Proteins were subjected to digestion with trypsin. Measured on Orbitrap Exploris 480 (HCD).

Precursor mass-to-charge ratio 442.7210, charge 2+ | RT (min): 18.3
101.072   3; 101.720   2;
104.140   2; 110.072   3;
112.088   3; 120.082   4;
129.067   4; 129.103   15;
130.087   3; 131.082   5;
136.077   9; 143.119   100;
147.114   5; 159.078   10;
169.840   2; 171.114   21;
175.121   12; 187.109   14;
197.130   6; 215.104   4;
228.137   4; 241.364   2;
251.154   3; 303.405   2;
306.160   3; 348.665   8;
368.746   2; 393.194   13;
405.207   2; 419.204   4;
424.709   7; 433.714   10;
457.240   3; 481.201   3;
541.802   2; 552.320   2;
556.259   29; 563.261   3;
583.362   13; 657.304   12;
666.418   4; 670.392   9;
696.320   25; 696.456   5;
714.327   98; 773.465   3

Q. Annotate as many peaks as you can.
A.
mz,ion
112.088,immonium R-NH3
131.082,int. GT-CO
136.077,immonium Y
143.119,a2
159.078,int. GT
171.114,b2
175.121,y1
228.137,b3
306.160,y2
348.665,y6-H2O²⁺
393.194,y3
405.207,y7-H2O²⁺
433.714,parent-H2O²⁺
556.259,y4
657.304,y5
696.320,y6-H2O
714.327,y6

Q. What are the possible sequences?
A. GLGTYSMR (confident)

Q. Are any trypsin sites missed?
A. Count: 0.